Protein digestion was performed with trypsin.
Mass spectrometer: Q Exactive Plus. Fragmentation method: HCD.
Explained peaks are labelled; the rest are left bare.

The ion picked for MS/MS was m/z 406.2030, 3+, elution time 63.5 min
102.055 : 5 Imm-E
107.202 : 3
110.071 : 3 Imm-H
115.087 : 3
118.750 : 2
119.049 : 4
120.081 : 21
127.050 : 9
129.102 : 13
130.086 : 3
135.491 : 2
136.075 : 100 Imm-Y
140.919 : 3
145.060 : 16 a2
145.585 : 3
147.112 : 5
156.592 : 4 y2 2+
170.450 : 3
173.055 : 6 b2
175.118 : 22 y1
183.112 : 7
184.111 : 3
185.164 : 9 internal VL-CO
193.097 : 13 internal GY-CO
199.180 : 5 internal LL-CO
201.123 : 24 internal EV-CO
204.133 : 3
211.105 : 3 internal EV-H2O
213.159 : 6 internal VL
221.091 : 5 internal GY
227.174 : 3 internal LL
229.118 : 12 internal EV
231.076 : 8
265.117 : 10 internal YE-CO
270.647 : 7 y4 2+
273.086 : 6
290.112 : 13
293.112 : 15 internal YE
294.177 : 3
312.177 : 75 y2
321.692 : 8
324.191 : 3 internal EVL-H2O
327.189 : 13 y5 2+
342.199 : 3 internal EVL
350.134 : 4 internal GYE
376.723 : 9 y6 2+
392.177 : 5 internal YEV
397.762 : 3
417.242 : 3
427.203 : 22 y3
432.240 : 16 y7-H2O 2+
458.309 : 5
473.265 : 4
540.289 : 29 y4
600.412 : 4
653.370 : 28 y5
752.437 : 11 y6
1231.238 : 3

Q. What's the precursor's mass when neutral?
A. A neutral mass of 1215.587 Da follows from (m/z − 1.00728) × 3.

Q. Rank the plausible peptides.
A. DGYEVLLDHR
Certainty: 99%

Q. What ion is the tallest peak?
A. m/z 136.075 is identified as Imm-Y, representing the immonium ion of tyrosine.